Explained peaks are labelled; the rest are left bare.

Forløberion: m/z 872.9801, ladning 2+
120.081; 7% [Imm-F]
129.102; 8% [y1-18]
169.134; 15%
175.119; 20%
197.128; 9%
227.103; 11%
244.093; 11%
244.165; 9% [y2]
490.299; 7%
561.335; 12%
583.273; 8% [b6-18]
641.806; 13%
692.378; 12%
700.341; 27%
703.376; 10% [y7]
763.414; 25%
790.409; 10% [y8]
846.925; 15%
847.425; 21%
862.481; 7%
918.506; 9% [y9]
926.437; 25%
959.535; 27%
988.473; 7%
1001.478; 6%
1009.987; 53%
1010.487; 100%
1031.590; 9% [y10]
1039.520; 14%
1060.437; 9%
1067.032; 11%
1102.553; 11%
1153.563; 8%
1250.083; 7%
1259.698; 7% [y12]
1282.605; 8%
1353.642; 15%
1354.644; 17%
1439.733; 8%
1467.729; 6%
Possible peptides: {"EGSVLDILKSPGFASPK": 0.90}
Modified residues: none
Chemical formula: C79H129N19O25
Calculated monoisotopic mass: 1743.9407 Da
Bonds covered: 6 of 16
Neutral mass: 1743.946 Da
Residues whose order the peaks leave open: E1-L5, D6-I7, P11-S15, P16-K17

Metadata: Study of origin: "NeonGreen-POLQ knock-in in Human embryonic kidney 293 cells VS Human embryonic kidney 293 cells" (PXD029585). Species of origin: Homo sapiens. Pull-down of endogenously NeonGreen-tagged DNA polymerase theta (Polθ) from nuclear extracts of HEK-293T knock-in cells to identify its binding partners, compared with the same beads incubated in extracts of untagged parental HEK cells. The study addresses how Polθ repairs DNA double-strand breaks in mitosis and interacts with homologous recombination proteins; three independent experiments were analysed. Conditions of this sample: strain: HEK-293T; material: nuclear extract; extract: mNeonGreen-Trap immunoprecipitation. The sample was digested using trypsin. Note that the data were acquired on Orbitrap Exploris 480 with HCD fragmentation.